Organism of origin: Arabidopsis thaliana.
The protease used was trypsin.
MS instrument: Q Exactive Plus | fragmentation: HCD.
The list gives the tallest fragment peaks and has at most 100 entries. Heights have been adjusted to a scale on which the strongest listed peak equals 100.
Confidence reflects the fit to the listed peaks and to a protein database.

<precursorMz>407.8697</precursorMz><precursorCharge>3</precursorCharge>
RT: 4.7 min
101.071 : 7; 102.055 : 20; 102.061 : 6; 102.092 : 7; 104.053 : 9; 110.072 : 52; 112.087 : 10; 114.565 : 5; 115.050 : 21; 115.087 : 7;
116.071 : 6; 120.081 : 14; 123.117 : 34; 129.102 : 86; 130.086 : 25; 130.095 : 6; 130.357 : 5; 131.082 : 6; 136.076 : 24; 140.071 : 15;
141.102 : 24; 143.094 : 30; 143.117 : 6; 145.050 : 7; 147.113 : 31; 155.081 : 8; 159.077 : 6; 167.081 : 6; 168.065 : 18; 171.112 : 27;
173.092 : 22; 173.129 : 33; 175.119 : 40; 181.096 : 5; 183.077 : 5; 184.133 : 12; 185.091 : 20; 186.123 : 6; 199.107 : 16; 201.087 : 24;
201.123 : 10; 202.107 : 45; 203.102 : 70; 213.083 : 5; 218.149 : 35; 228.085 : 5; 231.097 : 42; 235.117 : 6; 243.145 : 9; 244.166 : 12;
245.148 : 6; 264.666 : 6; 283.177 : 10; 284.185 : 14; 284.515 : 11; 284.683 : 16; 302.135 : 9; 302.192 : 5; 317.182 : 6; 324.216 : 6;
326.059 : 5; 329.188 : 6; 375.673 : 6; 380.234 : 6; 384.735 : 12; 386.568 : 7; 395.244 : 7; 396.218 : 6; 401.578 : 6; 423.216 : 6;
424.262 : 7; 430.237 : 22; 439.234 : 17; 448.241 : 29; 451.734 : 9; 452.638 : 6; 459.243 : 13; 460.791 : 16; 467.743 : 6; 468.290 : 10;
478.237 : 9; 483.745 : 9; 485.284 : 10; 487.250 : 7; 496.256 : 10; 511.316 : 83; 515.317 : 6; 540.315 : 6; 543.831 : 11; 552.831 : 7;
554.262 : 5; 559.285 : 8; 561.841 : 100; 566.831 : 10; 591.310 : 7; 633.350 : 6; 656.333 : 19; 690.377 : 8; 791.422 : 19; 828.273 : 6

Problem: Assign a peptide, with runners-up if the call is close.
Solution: {"TEAETK(+114.04)TEAK": "99%"}

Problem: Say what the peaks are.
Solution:
mz,ion
147.113,y1
218.149,y2
448.241,y4
690.377,y5
791.422,y6
396.218,y6++
496.256,y8++
231.097,b2
302.135,b3
129.102,y1-H2O
130.086,y1-NH3
201.123,y2-NH3
451.734,y7-H2O++
487.250,y8-H2O++
203.102,a2
102.055,imm E

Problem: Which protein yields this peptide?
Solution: Copper transport protein CCH (CCH, O82089), residues 91 to 100 (shared; other genes: 1).